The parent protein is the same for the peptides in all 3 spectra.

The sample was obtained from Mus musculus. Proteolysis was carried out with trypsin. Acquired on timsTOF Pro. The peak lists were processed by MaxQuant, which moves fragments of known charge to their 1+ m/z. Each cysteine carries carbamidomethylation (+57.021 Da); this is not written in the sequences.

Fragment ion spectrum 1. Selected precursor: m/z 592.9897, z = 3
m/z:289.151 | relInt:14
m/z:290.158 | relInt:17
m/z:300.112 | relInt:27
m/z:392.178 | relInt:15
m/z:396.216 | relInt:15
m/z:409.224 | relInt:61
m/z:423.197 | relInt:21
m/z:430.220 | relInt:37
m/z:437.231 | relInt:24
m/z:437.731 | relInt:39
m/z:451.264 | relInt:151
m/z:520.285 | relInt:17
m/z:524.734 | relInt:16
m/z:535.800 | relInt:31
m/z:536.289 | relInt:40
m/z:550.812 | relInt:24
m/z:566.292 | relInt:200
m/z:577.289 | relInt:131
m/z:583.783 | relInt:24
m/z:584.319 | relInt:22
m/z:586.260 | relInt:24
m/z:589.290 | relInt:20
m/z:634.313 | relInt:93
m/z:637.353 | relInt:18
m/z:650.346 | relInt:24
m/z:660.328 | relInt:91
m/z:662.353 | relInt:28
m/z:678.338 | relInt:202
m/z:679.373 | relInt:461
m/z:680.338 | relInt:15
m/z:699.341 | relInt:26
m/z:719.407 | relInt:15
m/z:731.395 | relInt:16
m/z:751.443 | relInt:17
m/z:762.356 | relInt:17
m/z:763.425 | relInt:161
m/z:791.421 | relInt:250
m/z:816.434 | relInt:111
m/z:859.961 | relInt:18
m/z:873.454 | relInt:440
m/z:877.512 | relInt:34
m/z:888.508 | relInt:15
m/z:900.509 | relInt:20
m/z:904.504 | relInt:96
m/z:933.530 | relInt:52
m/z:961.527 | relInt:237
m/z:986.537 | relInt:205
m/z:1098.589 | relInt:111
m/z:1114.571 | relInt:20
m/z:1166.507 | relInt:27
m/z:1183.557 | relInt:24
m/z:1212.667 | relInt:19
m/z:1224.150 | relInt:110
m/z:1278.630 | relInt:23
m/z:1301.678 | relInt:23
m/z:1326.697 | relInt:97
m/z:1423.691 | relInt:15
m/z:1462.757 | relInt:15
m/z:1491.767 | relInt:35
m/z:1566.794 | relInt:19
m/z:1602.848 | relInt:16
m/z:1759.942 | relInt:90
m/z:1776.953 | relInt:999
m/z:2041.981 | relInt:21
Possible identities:
* RCLFTLLGHLDYIR | 99%
Fragment ions: b4(2+) 289.15, b2-NH3 300.11, int. LDY 392.18, b6(2+) 396.22, int. GHLD 423.20, b3 430.22, y7(2+) 437.23, y3 451.26, y4 566.29, b4 577.29, a5 650.35, b5-H2O 660.33, y5-NH3 662.35, b5 678.34, y5 679.37, a6 763.43, b6 791.42, y6 816.43, y7 873.45, b7 904.50, a8 933.53, b8 961.53, y8 986.54, b9 1098.59, b11 1326.70, b13 1602.85, precursor 1776.95

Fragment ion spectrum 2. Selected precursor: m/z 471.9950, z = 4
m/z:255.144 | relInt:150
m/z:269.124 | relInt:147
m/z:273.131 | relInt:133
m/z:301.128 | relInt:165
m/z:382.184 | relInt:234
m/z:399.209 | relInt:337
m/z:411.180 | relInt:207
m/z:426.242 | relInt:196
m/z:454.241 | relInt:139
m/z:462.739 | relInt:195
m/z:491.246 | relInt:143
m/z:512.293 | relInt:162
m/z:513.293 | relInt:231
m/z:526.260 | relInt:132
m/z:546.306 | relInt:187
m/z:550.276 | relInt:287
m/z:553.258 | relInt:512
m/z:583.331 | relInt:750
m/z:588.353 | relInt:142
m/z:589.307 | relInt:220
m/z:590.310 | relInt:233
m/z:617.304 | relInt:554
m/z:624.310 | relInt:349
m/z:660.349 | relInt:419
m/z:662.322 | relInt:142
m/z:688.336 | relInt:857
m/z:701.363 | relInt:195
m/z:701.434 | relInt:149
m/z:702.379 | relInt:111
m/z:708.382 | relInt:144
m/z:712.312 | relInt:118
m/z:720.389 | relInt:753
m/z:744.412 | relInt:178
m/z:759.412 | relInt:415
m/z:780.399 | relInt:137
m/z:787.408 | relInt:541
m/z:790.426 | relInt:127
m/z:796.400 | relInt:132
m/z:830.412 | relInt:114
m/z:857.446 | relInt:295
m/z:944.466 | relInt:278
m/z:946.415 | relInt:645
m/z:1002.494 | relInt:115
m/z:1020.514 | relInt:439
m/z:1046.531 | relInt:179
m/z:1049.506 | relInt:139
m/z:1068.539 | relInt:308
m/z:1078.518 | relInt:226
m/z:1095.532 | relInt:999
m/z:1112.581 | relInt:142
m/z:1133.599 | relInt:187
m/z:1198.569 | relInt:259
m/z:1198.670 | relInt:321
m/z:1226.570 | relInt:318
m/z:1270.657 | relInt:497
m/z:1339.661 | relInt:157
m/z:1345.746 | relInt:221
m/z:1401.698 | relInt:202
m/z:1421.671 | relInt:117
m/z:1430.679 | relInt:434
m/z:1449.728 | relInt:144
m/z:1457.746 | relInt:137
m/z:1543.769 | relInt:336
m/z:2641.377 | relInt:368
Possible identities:
* ERPAYAVHGNMLHYVK | 98%
Fragment ions: b2-NH3 269.12, a4 426.24, b4 454.24, b8(2+) 462.74, b9(2+) 491.25, y4 546.31, a5 589.31, b5 617.30, a6 660.35, b6 688.34, a7 759.41, b7 787.41, y6 790.43, y8-NH3 944.47, b10-NH3 1078.52, b10 1095.53, b11 1226.57, b12 1339.66

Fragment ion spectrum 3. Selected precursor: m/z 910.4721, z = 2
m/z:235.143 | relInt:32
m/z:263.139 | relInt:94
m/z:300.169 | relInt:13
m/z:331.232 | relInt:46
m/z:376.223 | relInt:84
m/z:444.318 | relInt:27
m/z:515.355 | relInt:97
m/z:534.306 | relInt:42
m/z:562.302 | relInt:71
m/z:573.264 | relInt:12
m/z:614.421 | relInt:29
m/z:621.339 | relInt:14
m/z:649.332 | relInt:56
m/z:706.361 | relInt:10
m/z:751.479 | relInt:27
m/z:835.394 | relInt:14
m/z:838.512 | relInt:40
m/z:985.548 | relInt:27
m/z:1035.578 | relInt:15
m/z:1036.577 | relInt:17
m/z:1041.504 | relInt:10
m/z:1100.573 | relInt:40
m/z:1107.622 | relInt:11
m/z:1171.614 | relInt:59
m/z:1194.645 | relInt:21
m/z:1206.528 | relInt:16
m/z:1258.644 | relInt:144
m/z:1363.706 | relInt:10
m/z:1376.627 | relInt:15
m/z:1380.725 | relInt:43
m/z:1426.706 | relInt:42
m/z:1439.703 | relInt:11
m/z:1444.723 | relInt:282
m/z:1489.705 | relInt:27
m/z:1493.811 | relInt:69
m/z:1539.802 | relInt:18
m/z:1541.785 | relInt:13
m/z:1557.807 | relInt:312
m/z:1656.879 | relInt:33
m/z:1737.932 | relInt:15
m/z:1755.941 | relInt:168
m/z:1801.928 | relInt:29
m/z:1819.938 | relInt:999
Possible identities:
* YVIWSADM[+15.9949]SHVALLAK | 99%
Fragment ions: a2 235.14, b2 263.14, int. IW 300.17, y3 331.23, b3 376.22, y4 444.32, y5 515.36, a4 534.31, b4 562.30, y6 614.42, a5 621.34, b5 649.33, y7 751.48, b7 835.39, y8 838.51, y9 985.55, y10-CH4SO 1036.58, y10 1100.57, y11 1171.61, y12-CH4SO 1194.65, b10 1206.53, y12 1258.64, b12 1376.63, y13-CH4SO 1380.73, y13-H2O 1426.71, y13 1444.72, b13 1489.71, y14-CH4SO 1493.81, y14-H2O 1539.80, y14 1557.81, y15 1656.88, precursor 1819.94

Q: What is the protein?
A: Coatomer subunit alpha (Copa, Q8CIE6).

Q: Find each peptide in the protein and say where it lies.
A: RCLFTLLGHLDYIR (84-97), ERPAYAVHGNMLHYVK (322-337), YVIWSADMSHVALLAK (493-508).

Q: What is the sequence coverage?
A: Residue count: 46 covered of 1224 total (4%).